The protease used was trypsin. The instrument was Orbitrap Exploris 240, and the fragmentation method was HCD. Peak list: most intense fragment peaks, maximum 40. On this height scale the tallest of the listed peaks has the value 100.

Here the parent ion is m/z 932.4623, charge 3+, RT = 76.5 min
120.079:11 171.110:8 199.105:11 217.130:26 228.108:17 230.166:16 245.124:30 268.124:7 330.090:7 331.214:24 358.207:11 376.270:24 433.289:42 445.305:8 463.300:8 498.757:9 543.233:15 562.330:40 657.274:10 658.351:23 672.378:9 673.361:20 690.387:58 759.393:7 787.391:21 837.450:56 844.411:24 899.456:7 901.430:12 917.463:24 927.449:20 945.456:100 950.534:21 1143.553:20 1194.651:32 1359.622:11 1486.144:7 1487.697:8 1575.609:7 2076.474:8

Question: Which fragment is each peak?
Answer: 120.079 -> Imm-F | 171.110 -> int(PT-CO) | 199.105 -> int(PT) | 217.130 -> int(PF-CO) | 230.166 -> cleaved tag | 245.124 -> int(PF) | 331.214 -> b1 | 358.207 -> int(PFL) | 376.270 -> y1 | 433.289 -> y2 | 543.233 -> int(PTSEQ) | 562.330 -> y3 | 657.274 -> int(PTSEQN) | 658.351 -> b4 | 672.378 -> y4-H2O | 673.361 -> y4-NH3 | 690.387 -> y4 | 759.393 -> a5 | 787.391 -> b5 | 837.450 -> y5 | 844.411 -> b6 | 917.463 -> a7 | 927.449 -> b7-H2O | 945.456 -> b7 | 950.534 -> y6 | 1143.553 -> b9 | 1194.651 -> y8 | 1359.622 -> b11

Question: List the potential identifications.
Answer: [TMT6plex]-TPTEEGTPTSEQNPFLFQEGK[TMT6plex]
Posterior probability: 99%

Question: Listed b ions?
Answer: b1, b4, b5, b6, b7, b9 and b11.